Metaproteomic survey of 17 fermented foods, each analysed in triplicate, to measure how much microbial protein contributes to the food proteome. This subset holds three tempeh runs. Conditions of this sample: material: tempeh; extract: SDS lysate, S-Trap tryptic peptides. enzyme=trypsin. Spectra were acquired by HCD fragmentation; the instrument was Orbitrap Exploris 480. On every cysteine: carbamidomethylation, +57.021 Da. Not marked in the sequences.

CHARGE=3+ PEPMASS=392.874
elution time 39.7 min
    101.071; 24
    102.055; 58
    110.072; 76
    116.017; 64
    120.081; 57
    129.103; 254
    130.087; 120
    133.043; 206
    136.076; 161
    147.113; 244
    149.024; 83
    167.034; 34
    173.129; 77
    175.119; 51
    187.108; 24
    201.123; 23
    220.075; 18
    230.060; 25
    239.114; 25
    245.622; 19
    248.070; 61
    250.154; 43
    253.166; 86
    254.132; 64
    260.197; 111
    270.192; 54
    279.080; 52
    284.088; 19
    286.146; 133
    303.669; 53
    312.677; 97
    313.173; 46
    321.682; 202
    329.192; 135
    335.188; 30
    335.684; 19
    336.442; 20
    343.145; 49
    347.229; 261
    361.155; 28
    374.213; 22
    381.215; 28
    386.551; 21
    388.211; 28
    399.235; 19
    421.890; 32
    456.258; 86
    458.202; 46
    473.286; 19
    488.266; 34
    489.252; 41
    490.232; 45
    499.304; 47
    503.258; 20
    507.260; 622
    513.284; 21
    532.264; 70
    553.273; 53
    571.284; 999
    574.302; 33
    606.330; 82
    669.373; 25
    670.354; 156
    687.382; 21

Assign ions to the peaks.
b5 571.284 | y4 507.260 | y3 347.229 | y1-H2O 129.103 | y1 147.113 | Imm-C(cam) 133.043 | b6 670.354 | b5++ 286.146 | y1-NH3 130.087 | y2 260.197 | b2-NH3 253.166 | b4 456.258 | y5 606.330 | int. SL-CO 173.129 | y9++ 532.264 | y4++ 254.132 | int. CS 248.070 | Imm-E 102.055 | b2 270.192 | y5++ 303.669 | b5-H2O 553.273 | int. CSL-H2O 343.145 | int. REGD 458.202 | y4-NH3 490.232 | y4-H2O 489.252 | int. CSL 361.155 | int. CS-H2O 230.060 | int. SL 201.123 | b6++ 335.684 | b3 399.235 | y4-NH3++ 245.622 | int. CS-CO 220.075

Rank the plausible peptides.
LREGDVCSLK
Posterior probability: 0.99

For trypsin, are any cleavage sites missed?
1, located after R2.

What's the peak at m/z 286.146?
The signal at m/z 286.146 corresponds to b5++, namely the first 5 residues (LREGD), charge 2+.

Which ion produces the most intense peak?
It is b5 at m/z 571.284: the first 5 residues (LREGD), charge 1+.

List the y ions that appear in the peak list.
y1, y2, y3, y4, y5 and y9.